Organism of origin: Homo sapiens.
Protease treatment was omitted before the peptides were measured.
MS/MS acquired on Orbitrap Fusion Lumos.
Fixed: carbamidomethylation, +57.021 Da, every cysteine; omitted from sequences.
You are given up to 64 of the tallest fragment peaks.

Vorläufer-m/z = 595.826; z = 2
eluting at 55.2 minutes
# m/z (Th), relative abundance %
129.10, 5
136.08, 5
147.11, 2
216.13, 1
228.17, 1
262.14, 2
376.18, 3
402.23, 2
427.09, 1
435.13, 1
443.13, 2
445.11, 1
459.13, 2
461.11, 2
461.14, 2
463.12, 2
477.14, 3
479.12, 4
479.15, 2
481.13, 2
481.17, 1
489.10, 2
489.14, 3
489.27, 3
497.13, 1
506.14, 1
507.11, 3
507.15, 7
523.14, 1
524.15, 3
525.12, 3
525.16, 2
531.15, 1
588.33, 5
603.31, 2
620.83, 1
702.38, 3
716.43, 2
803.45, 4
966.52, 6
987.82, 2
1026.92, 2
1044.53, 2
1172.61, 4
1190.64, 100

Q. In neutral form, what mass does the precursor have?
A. First m/z − 1.00728, then × 2: 1189.637 Da.

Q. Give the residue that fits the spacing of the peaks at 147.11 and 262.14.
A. Between the peaks lies a gap of 115.03, matching aspartate (D), for which the residue mass is 115.03.

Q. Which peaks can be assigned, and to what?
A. 129.10 y1-H2O | 136.08 Imm-Y | 147.11 y1 | 262.14 y2 | 376.18 y3 | 402.23 y7++ | 489.27 y4 | 588.33 y5 | 603.31 b5 | 702.38 b6 | 716.43 y6 | 803.45 y7 | 966.52 y8 | 1044.53 b9 | 1190.64 precursor

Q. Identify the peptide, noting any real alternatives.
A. [Gln->pyro-Glu]-QLYSKVINDK
Est. probability: 0.99

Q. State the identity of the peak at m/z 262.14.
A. At m/z 262.14: y2, corresponding to the last 2 residues (DK), charge 1+.

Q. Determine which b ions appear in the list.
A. b5, b6 and b9.

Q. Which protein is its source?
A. 26S proteasome non-ATPase regulatory subunit 1 (PSMD1, Q99460), residues 711 to 720.

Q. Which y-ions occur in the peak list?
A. y1, y2, y3, y4, y5, y6, y7 and y8.